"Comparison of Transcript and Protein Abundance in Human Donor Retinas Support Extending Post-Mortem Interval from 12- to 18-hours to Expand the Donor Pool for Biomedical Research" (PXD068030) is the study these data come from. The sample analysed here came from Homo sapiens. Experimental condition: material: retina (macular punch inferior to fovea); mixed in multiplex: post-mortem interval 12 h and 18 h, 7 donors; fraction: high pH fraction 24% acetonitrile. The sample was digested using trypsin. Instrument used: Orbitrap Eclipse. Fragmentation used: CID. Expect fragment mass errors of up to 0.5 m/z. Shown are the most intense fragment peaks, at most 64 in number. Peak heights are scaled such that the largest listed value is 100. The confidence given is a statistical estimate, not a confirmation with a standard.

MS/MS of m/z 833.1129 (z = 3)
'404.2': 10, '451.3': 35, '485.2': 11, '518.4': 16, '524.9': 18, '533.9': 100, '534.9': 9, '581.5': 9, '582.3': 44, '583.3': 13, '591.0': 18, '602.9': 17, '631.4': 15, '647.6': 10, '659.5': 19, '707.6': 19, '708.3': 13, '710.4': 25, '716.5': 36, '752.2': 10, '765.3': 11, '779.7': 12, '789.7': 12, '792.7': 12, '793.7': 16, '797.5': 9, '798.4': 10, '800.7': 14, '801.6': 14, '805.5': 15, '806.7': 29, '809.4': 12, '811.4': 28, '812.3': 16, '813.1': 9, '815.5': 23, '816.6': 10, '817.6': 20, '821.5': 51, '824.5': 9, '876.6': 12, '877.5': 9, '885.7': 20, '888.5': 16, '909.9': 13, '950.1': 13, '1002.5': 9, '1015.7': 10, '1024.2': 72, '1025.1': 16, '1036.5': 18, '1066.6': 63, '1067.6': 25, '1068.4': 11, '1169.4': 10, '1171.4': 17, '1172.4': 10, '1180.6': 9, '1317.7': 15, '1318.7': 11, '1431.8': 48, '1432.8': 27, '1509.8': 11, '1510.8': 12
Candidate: (+304.21)-VNPTTANSDLNPGTTQMK(+304.21) (confidence 99%)
Mods: a TMTpro tag on the N-terminus and a TMTpro tag on K18; Theoretical neutral mass: 2496.3139 Da; Mass error: +1.2 ppm; Intensity explained: 61%; Protein: Metabotropic glycine receptor (GPR158, Q5T848); Measured neutral mass: 2496.317 Da; Stretches of unproven order: P3-T5, S8-D9, P12-G13
Fragment annotation: 404.2 [b1], 451.3 [y1], 518.4 [b2], 533.9 [y7++], 582.3 [y2], 583.3 [y2 M+1], 591.0 [y8++], 602.9 [b9++], 647.6 [y9++], 659.5 [b10++], 707.6 [b11-H2O++], 710.4 [y3], 716.5 [b11++ or b4], 793.7 [b13++], 805.5 [y12++], 811.4 [y4], 812.3 [y4 M+1], 817.6 [b5], 888.5 [b6], 1002.5 [b7], 1024.2 [b17++], 1066.6 [y7], 1067.6 [y7 M+1], 1180.6 [y8], 1317.7 [b10], 1318.7 [b10 M+1], 1431.8 [b11], 1432.8 [b11 M+1], 1510.8 [b12-H2O]